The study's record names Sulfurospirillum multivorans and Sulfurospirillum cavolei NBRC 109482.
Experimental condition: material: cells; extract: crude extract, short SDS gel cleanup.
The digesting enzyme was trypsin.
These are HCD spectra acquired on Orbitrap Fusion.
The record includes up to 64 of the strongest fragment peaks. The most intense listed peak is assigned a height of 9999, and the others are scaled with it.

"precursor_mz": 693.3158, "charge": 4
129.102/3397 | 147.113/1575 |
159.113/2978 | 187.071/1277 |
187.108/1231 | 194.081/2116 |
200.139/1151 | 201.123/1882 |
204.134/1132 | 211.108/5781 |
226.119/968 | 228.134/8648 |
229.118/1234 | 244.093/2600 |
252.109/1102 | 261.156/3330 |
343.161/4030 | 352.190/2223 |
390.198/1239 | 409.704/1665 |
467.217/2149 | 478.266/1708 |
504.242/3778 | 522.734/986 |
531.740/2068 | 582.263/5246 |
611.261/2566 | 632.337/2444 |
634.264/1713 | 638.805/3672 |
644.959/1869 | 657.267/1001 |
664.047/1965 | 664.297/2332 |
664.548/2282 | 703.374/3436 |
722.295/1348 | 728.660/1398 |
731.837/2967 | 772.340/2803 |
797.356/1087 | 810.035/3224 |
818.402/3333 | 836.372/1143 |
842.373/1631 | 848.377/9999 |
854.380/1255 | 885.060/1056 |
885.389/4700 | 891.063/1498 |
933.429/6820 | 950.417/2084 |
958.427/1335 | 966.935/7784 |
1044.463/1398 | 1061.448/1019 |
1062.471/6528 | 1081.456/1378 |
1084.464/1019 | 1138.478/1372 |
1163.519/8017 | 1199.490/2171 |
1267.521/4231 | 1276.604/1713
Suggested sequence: VQDLMNHPQNMGELTEDDAKNEGGK
Confidence in the match: almost certain
PTMs: none
Elemental formula: C112H180N34O44S2
Monoisotopic mass: 2769.2334 Da
Error: +0.2 ppm
Intensity explained: 77%
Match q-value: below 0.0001
Protein match: Nitrogen fixation protein NifU (SMUL_2994, A0AA86E0P9)
Position in protein: 19-43
Species: Sulfurospirillum multivorans
Fragment annotation: y23+++ = 848.38, b2 = 228.13, y11 = 1163.52, y18++ = 966.94, y9 = 933.43, y10 = 1062.47, b2-NH3 = 211.11, y11++ = 582.26, b3 = 343.16, y5 = 504.24, y12++ = 638.81, y7 = 703.37, y1-H2O = 129.10, y8 = 818.40, y3 = 261.16, y22+++ = 810.04, y14++ = 731.84, y21+++ = 772.34, internal QD = 244.09, y6 = 632.34, y7++ = 352.19, y9++ = 467.22, y10++ = 531.74, internal DL-CO = 201.12, y18+++ = 644.96, y12 = 1276.60, y8++ = 409.70, y1 = 147.11, y24+++ = 891.06, y20+++ = 728.66, y10-H2O = 1044.46, y18-NH3++ = 958.43, internal GE = 187.07, y16++ = 854.38, y4 = 390.20, internal DL = 229.12, y2-NH3 = 187.11, a2 = 200.14, y2 = 204.13, internal NH = 252.11, y15++ = 797.36, b19-NH3++ = 1061.45, internal PQNMGE = 657.27, y10-H2O++ = 522.73, internal PQ = 226.12